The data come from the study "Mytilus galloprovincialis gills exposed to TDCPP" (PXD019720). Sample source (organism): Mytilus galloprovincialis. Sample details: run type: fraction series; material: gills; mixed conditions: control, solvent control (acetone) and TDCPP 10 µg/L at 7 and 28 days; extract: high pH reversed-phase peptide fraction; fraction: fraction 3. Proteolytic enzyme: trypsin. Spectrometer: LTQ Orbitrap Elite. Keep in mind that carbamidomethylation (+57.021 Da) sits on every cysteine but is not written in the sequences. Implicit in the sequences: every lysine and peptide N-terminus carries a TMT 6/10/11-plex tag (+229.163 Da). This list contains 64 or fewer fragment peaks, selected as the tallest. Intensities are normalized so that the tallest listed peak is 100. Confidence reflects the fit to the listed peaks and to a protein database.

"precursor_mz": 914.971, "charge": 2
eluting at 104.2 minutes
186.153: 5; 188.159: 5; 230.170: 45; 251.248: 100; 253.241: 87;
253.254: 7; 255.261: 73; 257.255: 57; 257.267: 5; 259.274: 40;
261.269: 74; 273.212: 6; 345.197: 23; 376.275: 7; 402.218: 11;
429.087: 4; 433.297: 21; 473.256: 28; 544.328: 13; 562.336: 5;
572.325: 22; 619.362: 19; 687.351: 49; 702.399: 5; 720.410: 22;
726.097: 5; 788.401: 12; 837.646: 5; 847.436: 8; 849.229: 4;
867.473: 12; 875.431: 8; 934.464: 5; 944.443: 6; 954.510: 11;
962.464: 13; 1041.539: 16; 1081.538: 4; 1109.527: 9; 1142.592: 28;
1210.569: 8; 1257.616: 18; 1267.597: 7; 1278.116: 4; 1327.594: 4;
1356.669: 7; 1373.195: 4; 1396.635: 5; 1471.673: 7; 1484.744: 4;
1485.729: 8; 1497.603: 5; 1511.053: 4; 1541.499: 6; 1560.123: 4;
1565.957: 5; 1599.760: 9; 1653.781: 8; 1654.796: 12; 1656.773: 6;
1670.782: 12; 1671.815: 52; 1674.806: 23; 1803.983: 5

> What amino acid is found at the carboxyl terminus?
Lysine (K).

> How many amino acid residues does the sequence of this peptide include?
Residue count: 14.

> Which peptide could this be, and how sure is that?
DGAVDTSSFTGEGK
Reliability: 99%

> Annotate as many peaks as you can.
230.17 tag ion, 345.20 b1, 376.28 y1, 402.22 b2, 433.30 y2, 473.26 b3, 544.33 y3-18, 562.34 y3, 572.33 b4, 619.36 y4, 687.35 b5, 702.40 y5-18, 720.41 y5, 788.40 b6, 847.44 a7, 867.47 y6, 875.43 b7, 934.46 a8, 944.44 b8-18, 954.51 y7, 962.46 b8, 1041.54 y8, 1081.54 a9, 1109.53 b9, 1142.59 y9, 1210.57 b10, 1257.62 y10, 1267.60 b11, 1356.67 y11, 1396.64 b12, 1484.74 y13

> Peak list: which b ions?
b1, b2, b3, b4, b5, b6, b7, b8, b9, b10, b11 and b12.